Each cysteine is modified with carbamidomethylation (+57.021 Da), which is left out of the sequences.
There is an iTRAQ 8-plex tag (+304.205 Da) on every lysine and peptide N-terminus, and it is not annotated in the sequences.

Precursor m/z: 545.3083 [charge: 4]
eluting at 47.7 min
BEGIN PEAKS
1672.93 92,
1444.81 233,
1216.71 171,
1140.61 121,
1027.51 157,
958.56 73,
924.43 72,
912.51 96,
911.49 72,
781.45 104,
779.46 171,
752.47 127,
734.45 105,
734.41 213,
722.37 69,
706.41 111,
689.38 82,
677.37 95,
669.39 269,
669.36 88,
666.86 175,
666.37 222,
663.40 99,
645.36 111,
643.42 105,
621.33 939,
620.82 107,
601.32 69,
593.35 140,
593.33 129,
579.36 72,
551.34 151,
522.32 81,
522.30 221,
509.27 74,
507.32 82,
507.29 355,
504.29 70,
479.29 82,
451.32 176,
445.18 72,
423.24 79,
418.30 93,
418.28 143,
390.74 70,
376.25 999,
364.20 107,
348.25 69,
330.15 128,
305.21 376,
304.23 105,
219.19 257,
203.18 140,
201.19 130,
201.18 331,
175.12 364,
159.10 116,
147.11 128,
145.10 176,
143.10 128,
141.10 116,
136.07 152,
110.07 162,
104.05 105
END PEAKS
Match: AMNLLDDKFSFLR 0.99
Calculated mass: 2177.2128 Da; Mass error: -4.0 ppm; Intensity explained: 45%; Source protein: 1,4-alpha-glucan-branching enzyme 1, chloroplastic/amyloplastic (Ahy_A07g034846, A0A445CD40); Protein's organism: Arachis hypogaea
Peaks accounted for: y1 at 175.12; y4 at 522.30; y6 2+ at 551.34; y7 at 1216.71; y8 2+ at 666.37; y9 at 1444.81; y10 2+ at 779.46; b1 at 376.25; b2 at 507.29; b3 at 621.33; b4 at 734.41; y4-H2O at 504.29; a1 at 348.25; a2 at 479.29; immonium M at 104.05; tag ion at 305.21

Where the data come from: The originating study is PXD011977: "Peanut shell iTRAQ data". The sample analysed here came from Arachis hypogaea. The protease here was trypsin. Spectrometer: TripleTOF 5600.